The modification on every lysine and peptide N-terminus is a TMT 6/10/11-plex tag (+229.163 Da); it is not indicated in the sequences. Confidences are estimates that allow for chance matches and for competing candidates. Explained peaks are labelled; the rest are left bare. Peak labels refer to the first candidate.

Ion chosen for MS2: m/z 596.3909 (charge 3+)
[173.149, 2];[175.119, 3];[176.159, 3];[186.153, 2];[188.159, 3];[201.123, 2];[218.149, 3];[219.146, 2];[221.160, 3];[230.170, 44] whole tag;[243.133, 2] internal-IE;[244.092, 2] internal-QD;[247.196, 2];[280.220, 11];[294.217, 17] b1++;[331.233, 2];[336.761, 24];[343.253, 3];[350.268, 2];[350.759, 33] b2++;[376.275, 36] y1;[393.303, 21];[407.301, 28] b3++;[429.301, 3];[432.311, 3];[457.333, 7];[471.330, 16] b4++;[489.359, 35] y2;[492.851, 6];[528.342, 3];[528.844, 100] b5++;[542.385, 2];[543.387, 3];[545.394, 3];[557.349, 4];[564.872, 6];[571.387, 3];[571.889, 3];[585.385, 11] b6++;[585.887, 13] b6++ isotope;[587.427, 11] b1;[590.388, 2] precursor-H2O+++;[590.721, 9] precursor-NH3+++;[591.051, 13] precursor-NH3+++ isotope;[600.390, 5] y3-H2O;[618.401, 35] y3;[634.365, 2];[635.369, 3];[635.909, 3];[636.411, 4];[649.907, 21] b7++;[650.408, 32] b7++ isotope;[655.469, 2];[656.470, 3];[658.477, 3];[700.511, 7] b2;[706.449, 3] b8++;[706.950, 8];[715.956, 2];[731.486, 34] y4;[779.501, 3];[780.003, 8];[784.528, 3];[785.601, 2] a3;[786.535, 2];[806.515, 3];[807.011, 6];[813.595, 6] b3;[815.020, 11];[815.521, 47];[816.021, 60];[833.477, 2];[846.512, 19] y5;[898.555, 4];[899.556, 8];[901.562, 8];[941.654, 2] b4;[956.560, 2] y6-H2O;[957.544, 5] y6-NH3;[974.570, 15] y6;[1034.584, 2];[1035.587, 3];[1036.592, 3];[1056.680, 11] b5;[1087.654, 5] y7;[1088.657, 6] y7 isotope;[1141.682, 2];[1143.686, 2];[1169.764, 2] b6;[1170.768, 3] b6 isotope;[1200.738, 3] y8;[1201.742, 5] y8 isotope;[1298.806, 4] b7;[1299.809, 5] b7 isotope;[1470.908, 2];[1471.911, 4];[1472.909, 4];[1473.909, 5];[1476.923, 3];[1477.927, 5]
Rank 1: KLIQDIELK (confident)
Theoretical neutral mass: 1786.1537 Da; Source protein: Glutamate synthase [NADH] (Glts, M9NFH8); Species: Drosophila melanogaster; Measured neutral mass: 1786.151 Da

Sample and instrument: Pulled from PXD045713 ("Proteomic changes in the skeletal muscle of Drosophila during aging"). Organism: Drosophila melanogaster. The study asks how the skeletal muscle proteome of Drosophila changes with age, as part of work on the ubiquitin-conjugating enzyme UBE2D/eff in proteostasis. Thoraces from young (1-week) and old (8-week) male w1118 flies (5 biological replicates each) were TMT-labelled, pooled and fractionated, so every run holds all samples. Conditions of this sample: run type: fraction series; strain: w1118; material: thorax (skeletal muscle), male; mixed conditions: age 1 week and 8 weeks; fraction: 5. Proteins were proteolysed with trypsin. Instrument used: Orbitrap Fusion. Fragmentation used: HCD.